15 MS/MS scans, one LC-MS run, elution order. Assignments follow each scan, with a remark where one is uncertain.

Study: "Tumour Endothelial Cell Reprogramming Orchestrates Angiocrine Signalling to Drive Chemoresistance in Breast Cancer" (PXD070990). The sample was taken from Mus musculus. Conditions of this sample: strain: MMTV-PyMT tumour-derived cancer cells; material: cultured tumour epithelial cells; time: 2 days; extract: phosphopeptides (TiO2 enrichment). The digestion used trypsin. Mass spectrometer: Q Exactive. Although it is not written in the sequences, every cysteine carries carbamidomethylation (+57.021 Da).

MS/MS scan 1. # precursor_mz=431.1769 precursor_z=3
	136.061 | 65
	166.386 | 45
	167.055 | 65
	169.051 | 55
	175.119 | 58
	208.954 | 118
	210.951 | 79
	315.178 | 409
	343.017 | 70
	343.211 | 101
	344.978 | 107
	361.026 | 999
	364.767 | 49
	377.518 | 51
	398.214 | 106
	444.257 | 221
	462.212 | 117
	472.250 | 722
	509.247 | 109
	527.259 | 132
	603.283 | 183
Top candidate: RVSEMEM(+15.99)AS(+79.97)R
Match confidence: very high
Alternatives: none
Marked peaks: 175.119 -> y1, 315.178 -> y3-H3PO4, 343.211 -> b3, 444.257 -> a4, 462.212 -> y4-H3PO4, 472.250 -> b4, 603.283 -> b5

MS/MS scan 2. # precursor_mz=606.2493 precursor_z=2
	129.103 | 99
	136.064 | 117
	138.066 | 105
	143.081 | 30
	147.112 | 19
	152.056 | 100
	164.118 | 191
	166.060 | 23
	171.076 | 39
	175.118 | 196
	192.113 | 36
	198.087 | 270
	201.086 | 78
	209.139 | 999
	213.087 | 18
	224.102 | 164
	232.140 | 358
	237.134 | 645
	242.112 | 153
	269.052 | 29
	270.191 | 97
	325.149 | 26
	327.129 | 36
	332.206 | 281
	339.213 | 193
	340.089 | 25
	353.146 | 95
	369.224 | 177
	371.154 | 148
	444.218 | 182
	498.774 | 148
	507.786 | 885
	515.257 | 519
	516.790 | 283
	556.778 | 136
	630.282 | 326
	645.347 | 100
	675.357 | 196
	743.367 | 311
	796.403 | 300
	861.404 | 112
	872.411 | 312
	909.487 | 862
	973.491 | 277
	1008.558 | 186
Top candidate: S(+79.97)TAEIDAPDGR
Match confidence: low
Alternatives: ST(+79.97)AEIDAPDGR [low]
The doubt is over which residue is modified.
Marked peaks (top candidate): 171.076 -> b2-H3PO4, 175.118 -> y1, 232.140 -> y2, 242.112 -> b3-H3PO4, 269.052 -> b2, 340.089 -> b3, 371.154 -> b4-H3PO4, 444.218 -> y4, 515.257 -> y5, 630.282 -> y6, 743.367 -> y7, 872.411 -> y8

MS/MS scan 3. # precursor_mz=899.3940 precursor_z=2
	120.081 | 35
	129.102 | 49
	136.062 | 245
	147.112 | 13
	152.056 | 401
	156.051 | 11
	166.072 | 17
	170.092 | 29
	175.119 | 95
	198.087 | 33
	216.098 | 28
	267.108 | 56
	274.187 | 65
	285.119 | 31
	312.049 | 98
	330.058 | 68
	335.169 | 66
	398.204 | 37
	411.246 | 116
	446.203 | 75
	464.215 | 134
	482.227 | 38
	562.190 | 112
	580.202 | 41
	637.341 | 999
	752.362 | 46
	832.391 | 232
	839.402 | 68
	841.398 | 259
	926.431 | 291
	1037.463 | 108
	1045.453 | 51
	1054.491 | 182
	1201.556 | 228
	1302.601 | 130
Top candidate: QSS(+79.97)LTFQSSDPEHVR
Match confidence: high
Alternatives: QS(+79.97)SLTFQSSDPEHVR [very low]
The doubt is over which residue is modified.
Marked peaks (top candidate): 120.081 -> immonium F, 175.119 -> y1, 198.087 -> b2-H2O, 216.098 -> b2, 267.108 -> internal EH, 274.187 -> y2, 285.119 -> b3-H3PO4, 398.204 -> b4-H3PO4, 411.246 -> y3, 464.215 -> internal TFQS, 580.202 -> b5-NH3, 637.341 -> y5, 752.362 -> y6, 839.402 -> y7, 926.431 -> y8, 1037.463 -> y9-NH3, 1054.491 -> y9, 1201.556 -> y10, 1302.601 -> y11

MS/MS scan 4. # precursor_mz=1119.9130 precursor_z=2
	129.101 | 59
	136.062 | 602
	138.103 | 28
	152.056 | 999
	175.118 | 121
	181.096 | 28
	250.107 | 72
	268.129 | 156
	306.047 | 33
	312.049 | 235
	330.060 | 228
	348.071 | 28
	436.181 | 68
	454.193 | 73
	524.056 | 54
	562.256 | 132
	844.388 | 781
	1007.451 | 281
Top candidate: DAS(+79.97)PTPS(+79.97)TDAEYPANGSGADR
Match confidence: very low
Alternatives: DASPT(+79.97)PS(+79.97)TDAEYPANGSGADR [very low]; DAS(+79.97)PTPST(+79.97)DAEYPANGSGADR [very low]; DASPT(+79.97)PST(+79.97)DAEYPANGSGADR [very low]
The doubt is over which residue is modified.
Marked peaks (top candidate): 175.118 -> y1, 454.193 -> b5-H3PO4, 562.256 -> y6, 844.388 -> y9, 1007.451 -> y10

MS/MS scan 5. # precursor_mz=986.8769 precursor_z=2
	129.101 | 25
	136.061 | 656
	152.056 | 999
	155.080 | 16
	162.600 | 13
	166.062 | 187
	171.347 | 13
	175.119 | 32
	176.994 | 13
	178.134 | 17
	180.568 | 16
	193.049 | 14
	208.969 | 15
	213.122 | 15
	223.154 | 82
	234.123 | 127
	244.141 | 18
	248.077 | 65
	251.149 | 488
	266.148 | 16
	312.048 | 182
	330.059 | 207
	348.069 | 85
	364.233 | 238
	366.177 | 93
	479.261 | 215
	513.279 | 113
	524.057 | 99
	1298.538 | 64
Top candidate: IHIDPESQDCS(+79.97)PATS(+79.97)R
Match confidence: low
Alternatives: IHIDPES(+79.97)QDCSPATS(+79.97)R [very low]; IHIDPESQDCS(+79.97)PAT(+79.97)SR [very low]
The doubt is over which residue is modified.
Marked peaks (top candidate): 175.119 -> y1, 223.154 -> a2, 244.141 -> y2-H3PO4, 251.149 -> b2, 364.233 -> b3, 366.177 -> internal HID, 479.261 -> b4, 513.279 -> y5-H3PO4

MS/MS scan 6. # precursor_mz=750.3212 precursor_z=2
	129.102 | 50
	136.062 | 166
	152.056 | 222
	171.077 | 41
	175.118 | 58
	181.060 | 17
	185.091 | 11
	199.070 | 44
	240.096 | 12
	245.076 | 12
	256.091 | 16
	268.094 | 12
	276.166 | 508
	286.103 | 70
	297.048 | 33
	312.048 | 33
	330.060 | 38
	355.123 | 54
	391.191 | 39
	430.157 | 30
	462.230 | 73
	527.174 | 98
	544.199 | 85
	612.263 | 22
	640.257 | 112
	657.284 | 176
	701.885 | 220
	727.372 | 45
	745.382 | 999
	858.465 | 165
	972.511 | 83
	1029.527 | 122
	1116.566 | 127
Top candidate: S(+79.97)ESSGNLPSVADTR
Match confidence: very high
Alternatives: none
Marked peaks: 175.118 -> y1, 185.091 -> internal PS, 199.070 -> b2-H3PO4, 276.166 -> y2, 286.103 -> b3-H3PO4, 297.048 -> b2, 391.191 -> y3, 430.157 -> b5-H3PO4, 462.230 -> y4, 544.199 -> b6-H3PO4, 657.284 -> b7-H3PO4, 727.372 -> y7-H2O, 745.382 -> y7, 858.465 -> y8, 972.511 -> y9, 1029.527 -> y10, 1116.566 -> y11

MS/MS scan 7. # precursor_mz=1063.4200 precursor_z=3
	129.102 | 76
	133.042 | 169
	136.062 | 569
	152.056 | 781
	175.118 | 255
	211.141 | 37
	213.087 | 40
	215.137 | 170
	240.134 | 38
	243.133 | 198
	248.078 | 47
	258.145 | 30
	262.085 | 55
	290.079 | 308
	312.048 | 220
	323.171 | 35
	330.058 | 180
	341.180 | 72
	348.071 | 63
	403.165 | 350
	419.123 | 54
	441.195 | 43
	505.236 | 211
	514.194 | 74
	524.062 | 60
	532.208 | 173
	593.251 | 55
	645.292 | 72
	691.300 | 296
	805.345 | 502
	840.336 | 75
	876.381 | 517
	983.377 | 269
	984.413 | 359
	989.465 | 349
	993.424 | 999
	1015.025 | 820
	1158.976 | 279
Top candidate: LECELESEDPDKGGNES(+79.97)DDLANGETGGDR
Match confidence: high
Alternatives: none
Marked peaks: 133.042 -> immonium C(cam), 175.118 -> y1, 213.087 -> internal DP, 215.137 -> a2, 243.133 -> b2, 262.085 -> internal EC-CO, 290.079 -> internal EC, 341.180 -> internal PDK, 403.165 -> b3, 419.123 -> internal ECE, 505.236 -> y5, 514.194 -> b4-H2O, 532.208 -> b4, 645.292 -> b5, 691.300 -> y7, 805.345 -> y8, 876.381 -> y9, 989.465 -> y10, 993.424 -> y20-H3PO4^2+, 1158.976 -> y23-H3PO4^2+

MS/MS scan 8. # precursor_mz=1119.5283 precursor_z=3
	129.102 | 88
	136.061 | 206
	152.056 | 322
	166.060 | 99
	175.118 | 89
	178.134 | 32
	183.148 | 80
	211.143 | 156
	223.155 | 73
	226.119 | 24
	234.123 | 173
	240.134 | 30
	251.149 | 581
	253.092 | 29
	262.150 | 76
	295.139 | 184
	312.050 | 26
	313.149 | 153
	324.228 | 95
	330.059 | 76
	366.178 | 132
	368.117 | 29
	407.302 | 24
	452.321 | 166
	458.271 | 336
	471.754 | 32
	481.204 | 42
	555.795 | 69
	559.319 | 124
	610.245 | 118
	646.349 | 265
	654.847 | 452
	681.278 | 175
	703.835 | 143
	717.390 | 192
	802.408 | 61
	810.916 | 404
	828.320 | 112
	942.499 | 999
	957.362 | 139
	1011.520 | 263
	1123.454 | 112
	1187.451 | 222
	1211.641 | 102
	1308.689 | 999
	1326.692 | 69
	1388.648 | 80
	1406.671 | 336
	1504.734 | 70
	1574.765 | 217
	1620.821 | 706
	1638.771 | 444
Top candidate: LHDDEAM(+15.99)ETEKPLLPSQPTVS(+79.97)PQASTPVSR
Match confidence: very high
Alternatives: none
Marked peaks: 175.118 -> y1, 183.148 -> internal PL-CO, 211.143 -> internal PL, 223.155 -> a2, 226.119 -> internal QP, 251.149 -> b2, 253.092 -> internal HD, 262.150 -> y2, 295.139 -> internal PSQ-H2O, 313.149 -> internal PSQ, 324.228 -> internal PLL, 366.178 -> b3, 368.117 -> internal HDD, 452.321 -> internal KPLL, 458.271 -> y4, 471.754 -> y9^2+, 481.204 -> b4, 555.795 -> y11-H3PO4^2+, 559.319 -> y5, 610.245 -> b5, 646.349 -> y6, 654.847 -> y13-H3PO4^2+, 681.278 -> b6, 703.835 -> y13^2+, 717.390 -> y7, 810.916 -> y16-H3PO4^2+, 828.320 -> b7, 942.499 -> y9, 957.362 -> b8, 1011.520 -> y10-H3PO4, 1123.454 -> b10-CH4SO, 1187.451 -> b10, 1211.641 -> y12-H3PO4, 1308.689 -> y13-H3PO4, 1388.648 -> y13-H2O, 1406.671 -> y13, 1504.734 -> y28-H3PO4^2+, 1574.765 -> b14-CH4SO, 1620.821 -> y16-H3PO4, 1638.771 -> b14

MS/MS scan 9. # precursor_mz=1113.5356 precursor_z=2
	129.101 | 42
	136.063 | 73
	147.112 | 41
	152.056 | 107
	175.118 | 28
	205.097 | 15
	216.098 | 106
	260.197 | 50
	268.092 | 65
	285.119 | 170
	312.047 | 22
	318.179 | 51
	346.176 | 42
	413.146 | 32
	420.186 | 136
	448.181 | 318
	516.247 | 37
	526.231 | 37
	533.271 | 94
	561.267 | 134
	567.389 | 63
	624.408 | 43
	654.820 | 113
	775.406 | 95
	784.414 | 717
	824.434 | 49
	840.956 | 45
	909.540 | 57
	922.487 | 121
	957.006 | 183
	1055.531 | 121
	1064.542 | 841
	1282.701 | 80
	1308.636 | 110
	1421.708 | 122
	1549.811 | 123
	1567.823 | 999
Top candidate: SQS(+79.97)YIPTSGCRPSTGPPLIK
Match confidence: very high
Alternatives: none
Marked peaks: 129.101 -> y1-H2O, 147.112 -> y1, 216.098 -> b2, 260.197 -> y2, 285.119 -> b3-H3PO4, 448.181 -> b4-H3PO4, 561.267 -> b5-H3PO4, 567.389 -> y5, 624.408 -> y6, 775.406 -> y15-H2O^2+, 784.414 -> y15^2+, 840.956 -> y16^2+, 909.540 -> y9, 922.487 -> y17^2+, 957.006 -> y18-H3PO4^2+, 1064.542 -> precursor-H3PO4^2+, 1282.701 -> y12, 1549.811 -> y15-H2O, 1567.823 -> y15

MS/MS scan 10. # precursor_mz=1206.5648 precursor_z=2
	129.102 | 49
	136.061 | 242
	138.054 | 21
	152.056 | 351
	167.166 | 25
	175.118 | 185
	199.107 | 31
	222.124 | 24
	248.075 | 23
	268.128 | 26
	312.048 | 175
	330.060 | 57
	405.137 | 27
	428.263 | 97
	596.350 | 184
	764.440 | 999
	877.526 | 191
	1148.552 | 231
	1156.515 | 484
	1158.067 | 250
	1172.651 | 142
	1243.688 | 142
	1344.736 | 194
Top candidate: S(+79.97)PTM(+15.99)EQAVQTASAHLPAPAPVGR
Match confidence: moderate
Alternatives: SPT(+79.97)M(+15.99)EQAVQTASAHLPAPAPVGR [very low]
The doubt is over which residue is modified.
Marked peaks (top candidate): 175.118 -> y1, 199.107 -> internal PT, 268.128 -> b3-H3PO4, 428.263 -> y4, 596.350 -> y6, 764.440 -> y8, 877.526 -> y9, 1172.651 -> y12, 1243.688 -> y13, 1344.736 -> y14

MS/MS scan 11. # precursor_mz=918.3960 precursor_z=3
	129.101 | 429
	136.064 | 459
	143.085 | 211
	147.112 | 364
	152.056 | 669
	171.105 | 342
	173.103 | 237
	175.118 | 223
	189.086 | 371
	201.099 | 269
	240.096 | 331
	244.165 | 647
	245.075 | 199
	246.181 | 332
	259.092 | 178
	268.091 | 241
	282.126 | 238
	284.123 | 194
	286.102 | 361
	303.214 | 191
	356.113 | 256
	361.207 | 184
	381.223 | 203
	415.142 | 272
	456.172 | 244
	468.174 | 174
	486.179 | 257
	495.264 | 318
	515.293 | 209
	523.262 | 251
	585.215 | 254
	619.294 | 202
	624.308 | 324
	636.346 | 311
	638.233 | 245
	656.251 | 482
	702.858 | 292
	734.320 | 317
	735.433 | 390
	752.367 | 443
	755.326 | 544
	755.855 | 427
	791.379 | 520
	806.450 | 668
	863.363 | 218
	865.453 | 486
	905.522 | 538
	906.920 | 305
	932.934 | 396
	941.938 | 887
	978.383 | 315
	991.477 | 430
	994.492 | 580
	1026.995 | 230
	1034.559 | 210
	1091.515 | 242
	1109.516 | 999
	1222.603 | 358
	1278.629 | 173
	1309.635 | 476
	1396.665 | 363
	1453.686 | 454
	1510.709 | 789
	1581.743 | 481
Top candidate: STS(+79.97)SEEAVATEAGGSSLDELQENHPK
Match confidence: low
Alternatives: STSS(+79.97)EEAVATEAGGSSLDELQENHPK [low]
The doubt is over which residue is modified.
Marked peaks (top candidate): 129.101 -> y1-H2O, 147.112 -> y1, 189.086 -> b2, 244.165 -> y2, 245.075 -> internal DE, 259.092 -> internal EE, 381.223 -> y3, 495.264 -> y4, 624.308 -> y5, 752.367 -> y6, 755.855 -> y14^2+, 791.379 -> y15^2+, 865.453 -> y7, 932.934 -> y18-H2O^2+, 941.938 -> y18^2+, 991.477 -> y19^2+, 994.492 -> y8, 1026.995 -> y20^2+, 1091.515 -> y21^2+, 1109.516 -> y9, 1222.603 -> y10, 1309.635 -> y11, 1396.665 -> y12, 1453.686 -> y13, 1510.709 -> y14, 1581.743 -> y15

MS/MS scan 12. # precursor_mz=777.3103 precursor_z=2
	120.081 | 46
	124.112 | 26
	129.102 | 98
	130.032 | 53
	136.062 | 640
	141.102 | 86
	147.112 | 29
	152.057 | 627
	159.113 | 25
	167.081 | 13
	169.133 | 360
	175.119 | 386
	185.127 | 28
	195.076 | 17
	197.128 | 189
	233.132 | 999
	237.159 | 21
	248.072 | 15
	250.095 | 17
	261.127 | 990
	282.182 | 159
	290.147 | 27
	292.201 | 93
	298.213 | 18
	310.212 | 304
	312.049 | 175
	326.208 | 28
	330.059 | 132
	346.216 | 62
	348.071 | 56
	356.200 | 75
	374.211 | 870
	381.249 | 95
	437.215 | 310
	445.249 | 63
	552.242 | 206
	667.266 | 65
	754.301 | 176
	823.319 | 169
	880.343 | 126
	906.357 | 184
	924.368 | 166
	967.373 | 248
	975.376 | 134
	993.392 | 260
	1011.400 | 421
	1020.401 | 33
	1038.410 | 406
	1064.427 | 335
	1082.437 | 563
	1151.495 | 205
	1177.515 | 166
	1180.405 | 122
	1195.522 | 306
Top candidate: M(+15.99)LLASTS(+79.97)SDDFDR
Match confidence: high
Alternatives: M(+15.99)LLAST(+79.97)SSDDFDR [very low]
The doubt is over which residue is modified.
Marked peaks (top candidate): 120.081 -> immonium F, 175.119 -> y1, 185.127 -> internal LA, 197.128 -> b2-CH4SO, 233.132 -> a2, 261.127 -> b2, 290.147 -> y2, 298.213 -> internal LLA, 310.212 -> b3-CH4SO, 346.216 -> a3, 356.200 -> b3-H2O, 374.211 -> b3, 381.249 -> b4-CH4SO, 437.215 -> y3, 445.249 -> b4, 552.242 -> y4, 667.266 -> y5, 754.301 -> y6, 823.319 -> y7-H3PO4, 924.368 -> y8-H3PO4, 1011.400 -> y9-H3PO4, 1082.437 -> y10-H3PO4, 1180.405 -> y10, 1195.522 -> y11-H3PO4

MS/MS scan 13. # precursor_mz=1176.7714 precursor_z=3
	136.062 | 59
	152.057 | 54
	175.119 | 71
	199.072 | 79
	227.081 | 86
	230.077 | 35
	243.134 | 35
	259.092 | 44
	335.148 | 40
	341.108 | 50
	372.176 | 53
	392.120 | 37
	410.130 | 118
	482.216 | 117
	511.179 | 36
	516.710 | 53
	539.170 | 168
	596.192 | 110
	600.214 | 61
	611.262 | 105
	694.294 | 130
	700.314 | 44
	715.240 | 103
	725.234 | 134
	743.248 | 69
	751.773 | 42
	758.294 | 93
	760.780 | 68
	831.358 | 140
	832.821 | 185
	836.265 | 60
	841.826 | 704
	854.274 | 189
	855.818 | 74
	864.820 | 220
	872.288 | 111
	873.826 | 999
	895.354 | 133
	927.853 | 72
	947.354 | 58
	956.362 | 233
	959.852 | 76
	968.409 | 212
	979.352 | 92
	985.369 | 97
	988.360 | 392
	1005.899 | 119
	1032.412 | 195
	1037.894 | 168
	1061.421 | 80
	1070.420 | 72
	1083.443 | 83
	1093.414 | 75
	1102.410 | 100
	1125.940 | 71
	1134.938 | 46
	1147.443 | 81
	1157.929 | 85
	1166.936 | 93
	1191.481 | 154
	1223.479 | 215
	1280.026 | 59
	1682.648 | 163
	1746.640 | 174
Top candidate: EDNS(+79.97)EGEEILEEVGGDPEEEDDHHM(+15.99)EFCR
Match confidence: very high
Alternatives: none
Marked peaks: 175.119 -> y1, 230.077 -> internal DN, 243.134 -> internal EI, 259.092 -> internal EE, 335.148 -> y2, 341.108 -> b3-H2O, 372.176 -> internal EEI, 482.216 -> y3, 516.710 -> y7^2+, 600.214 -> internal PEEED, 611.262 -> y4, 694.294 -> y5-CH4SO, 715.240 -> internal PEEEDD, 743.248 -> b7-H3PO4, 751.773 -> y11-H2O^2+, 758.294 -> y5, 760.780 -> y11^2+, 831.358 -> y6-CH4SO, 841.826 -> y13-CH4SO^2+, 864.820 -> y13-H2O^2+, 872.288 -> b8-H3PO4, 873.826 -> y13^2+, 895.354 -> y6, 927.853 -> y15-CH4SO^2+, 956.362 -> y16-CH4SO^2+, 959.852 -> y15^2+, 968.409 -> y7-CH4SO, 979.352 -> y16-H2O^2+, 985.369 -> b9-H3PO4, 988.360 -> y16^2+, 1005.899 -> y17-CH4SO^2+, 1032.412 -> y7, 1037.894 -> y17^2+, 1070.420 -> y18-CH4SO^2+, 1083.443 -> y8-CH4SO, 1093.414 -> y18-H2O^2+, 1102.410 -> y18^2+, 1134.938 -> y19-CH4SO^2+, 1147.443 -> y8, 1157.929 -> y19-H2O^2+, 1166.936 -> y19^2+, 1191.481 -> y20-CH4SO^2+, 1223.479 -> y20^2+, 1280.026 -> y21^2+, 1682.648 -> y13-CH4SO, 1746.640 -> y13

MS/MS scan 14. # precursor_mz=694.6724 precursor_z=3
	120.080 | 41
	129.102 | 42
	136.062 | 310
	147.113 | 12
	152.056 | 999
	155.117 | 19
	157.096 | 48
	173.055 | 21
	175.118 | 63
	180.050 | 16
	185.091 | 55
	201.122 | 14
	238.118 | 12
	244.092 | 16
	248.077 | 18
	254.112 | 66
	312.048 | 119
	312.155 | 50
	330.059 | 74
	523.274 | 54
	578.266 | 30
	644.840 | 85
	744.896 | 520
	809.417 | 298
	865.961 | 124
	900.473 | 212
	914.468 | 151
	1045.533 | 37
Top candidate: SPS(+79.97)LESLSRPPSLGFGNTR
Match confidence: high
Alternatives: none
Marked peaks: 120.080 -> immonium F, 157.096 -> a2, 175.118 -> y1, 185.091 -> b2, 201.122 -> internal SL, 254.112 -> b3-H3PO4, 523.274 -> y10^2+, 644.840 -> y12^2+, 744.896 -> y14^2+, 809.417 -> y15^2+, 865.961 -> y16^2+, 900.473 -> y17-H3PO4^2+, 1045.533 -> y10

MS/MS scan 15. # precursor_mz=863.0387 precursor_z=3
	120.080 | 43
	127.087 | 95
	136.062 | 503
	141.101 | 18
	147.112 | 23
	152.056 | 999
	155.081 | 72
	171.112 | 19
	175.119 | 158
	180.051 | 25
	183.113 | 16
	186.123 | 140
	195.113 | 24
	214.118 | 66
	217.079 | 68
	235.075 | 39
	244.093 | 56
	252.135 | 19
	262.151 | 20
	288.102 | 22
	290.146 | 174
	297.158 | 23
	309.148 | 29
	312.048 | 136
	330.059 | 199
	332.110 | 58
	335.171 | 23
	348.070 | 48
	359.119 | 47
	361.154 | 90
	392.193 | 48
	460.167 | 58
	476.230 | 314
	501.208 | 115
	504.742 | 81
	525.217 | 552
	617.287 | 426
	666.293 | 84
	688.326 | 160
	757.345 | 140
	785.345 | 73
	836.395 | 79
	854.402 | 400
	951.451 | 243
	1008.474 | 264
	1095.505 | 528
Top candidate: NVM(+15.99)SAFGLTDDQVSGPPS(+79.97)APTEDR
Match confidence: very high
Alternatives: none
Marked peaks: 120.080 -> immonium F, 127.087 -> internal GP-CO, 155.081 -> internal GP, 171.112 -> internal GL, 175.119 -> y1, 186.123 -> a2, 195.113 -> internal PP, 214.118 -> b2, 217.079 -> internal TD, 235.075 -> internal M(+15.99)S, 244.093 -> internal DQ, 252.135 -> internal GPP, 290.146 -> y2, 309.148 -> y5^2+, 332.110 -> internal TDD, 359.119 -> internal DDQ, 361.154 -> b3, 460.167 -> internal TDDQ, 476.230 -> y9-H3PO4^2+, 501.208 -> b5-H2O, 504.742 -> y10-H3PO4^2+, 525.217 -> y9^2+, 617.287 -> y5, 666.293 -> b6, 688.326 -> y6, 757.345 -> y7-H3PO4, 836.395 -> b8, 854.402 -> y8-H3PO4, 951.451 -> y9-H3PO4, 1008.474 -> y10-H3PO4, 1095.505 -> y11-H3PO4